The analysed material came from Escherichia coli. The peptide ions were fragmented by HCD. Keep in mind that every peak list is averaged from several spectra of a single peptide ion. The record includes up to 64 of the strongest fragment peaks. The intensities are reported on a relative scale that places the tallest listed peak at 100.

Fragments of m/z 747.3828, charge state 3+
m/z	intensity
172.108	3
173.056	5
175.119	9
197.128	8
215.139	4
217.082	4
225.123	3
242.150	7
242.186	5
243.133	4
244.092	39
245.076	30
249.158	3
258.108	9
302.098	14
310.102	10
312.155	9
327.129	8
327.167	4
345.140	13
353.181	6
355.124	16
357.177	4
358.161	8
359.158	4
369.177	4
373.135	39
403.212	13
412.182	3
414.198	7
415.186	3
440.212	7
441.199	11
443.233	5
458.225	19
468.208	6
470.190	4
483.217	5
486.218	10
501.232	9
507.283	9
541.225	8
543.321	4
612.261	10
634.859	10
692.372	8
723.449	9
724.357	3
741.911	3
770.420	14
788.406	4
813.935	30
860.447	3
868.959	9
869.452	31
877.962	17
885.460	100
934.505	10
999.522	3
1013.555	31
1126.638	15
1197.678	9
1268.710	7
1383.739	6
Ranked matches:
1. AGDQ[Deamidated]IQSGVDAAIKPGNTLPMR (99%)
Intensity explained: 81%; Protein: Large ribosomal subunit protein uL2 (rplB, P60422); Protein positions: 112-133; Organism: Escherichia coli
Explained peaks:
175.119 y1
403.212 y3
788.406 y7
885.460 y8
443.233 y8^2
1013.555 y9
507.283 y9^2
1126.638 y10
1197.678 y11
1268.710 y12
634.859 y12^2
1383.739 y13
692.372 y13^2
741.911 y14^2
770.420 y15^2
813.935 y16^2
877.962 y17^2
934.505 y18^2
244.092 b3
373.135 b4
486.218 b5
868.959 y17-H2O^2
869.452 y17-NH3^2
355.124 b4-H2O
468.208 b5-H2O
345.140 a4
458.225 a5
173.056 int GD
197.128 int TL-H2O
215.139 int TL
217.082 int DQ[Deamidated]-CO
242.150 int IQ
242.186 int IK
243.133 int Q[Deamidated]I
245.076 int DQ[Deamidated]
258.108 int DAA
302.098 int GDQ[Deamidated]
357.177 int VDAA
358.161 int DQ[Deamidated]I
359.158 int SGVD
415.186 int GDQ[Deamidated]I